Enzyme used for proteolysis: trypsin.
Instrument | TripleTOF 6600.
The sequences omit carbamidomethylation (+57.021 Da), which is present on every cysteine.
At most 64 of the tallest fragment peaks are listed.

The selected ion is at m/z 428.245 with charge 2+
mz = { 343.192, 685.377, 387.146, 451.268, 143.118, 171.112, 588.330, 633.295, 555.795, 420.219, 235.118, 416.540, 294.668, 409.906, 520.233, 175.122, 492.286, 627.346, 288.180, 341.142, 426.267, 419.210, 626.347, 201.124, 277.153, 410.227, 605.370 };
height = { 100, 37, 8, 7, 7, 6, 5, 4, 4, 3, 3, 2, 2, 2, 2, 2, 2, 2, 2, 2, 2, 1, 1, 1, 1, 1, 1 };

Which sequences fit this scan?
- AVPHYLR (0.95)

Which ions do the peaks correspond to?
y5^2	343.192
y5	685.377
y3	451.268
a2	143.118
b2	171.112
y4	588.330
internal PH	235.118
y4^2	294.668
y1	175.122

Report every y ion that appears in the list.
y1, y3, y4 and y5.

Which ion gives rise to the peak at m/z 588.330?
m/z 588.330 represents y4, namely the last 4 residues (HYLR), charge 1+.

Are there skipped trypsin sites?
The peptide contains none.

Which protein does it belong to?
phosphoenolpyruvate carboxylase (CEY00_Acc28561, A0A2R6PH86), residues 232 to 238.